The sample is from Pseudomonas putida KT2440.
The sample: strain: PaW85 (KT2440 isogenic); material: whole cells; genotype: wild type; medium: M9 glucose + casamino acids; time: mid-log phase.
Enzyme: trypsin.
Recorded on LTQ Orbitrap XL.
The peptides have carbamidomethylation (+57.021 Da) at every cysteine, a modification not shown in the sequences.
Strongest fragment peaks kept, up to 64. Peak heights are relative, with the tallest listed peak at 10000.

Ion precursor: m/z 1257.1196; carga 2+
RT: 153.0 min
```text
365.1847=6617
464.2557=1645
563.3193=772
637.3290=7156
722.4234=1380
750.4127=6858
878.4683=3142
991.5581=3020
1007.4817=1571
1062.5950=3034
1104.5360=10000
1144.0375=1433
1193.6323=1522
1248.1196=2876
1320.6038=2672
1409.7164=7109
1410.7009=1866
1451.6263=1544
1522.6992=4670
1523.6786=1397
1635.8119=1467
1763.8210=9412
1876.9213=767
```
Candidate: LISGEHIGALAMSEPNAGSDVVSMK 70%; or LVTGEHIGALAMSEPNAGSDVVSMK 25%
More than one peptide fits the precursor and some of the fragments.
Measured neutral mass: 2512.225 Da
Peak labels (first sequence): 365.1847 -> y3 | 464.2557 -> y4 | 563.3193 -> y5 | 1007.4817 -> y10 | 1104.5360 -> y11 | 1320.6038 -> y13 | 1451.6263 -> y14 | 1522.6992 -> y15 | 1763.8210 -> y18 | 1876.9213 -> y19 | 1144.0375 -> y23^2 | 637.3290 -> b6 | 750.4127 -> b7 | 878.4683 -> b9 | 991.5581 -> b10 | 1062.5950 -> b11 | 1193.6323 -> b12 | 1409.7164 -> b14 | 722.4234 -> a7 | 1248.1196 -> p-H2O^2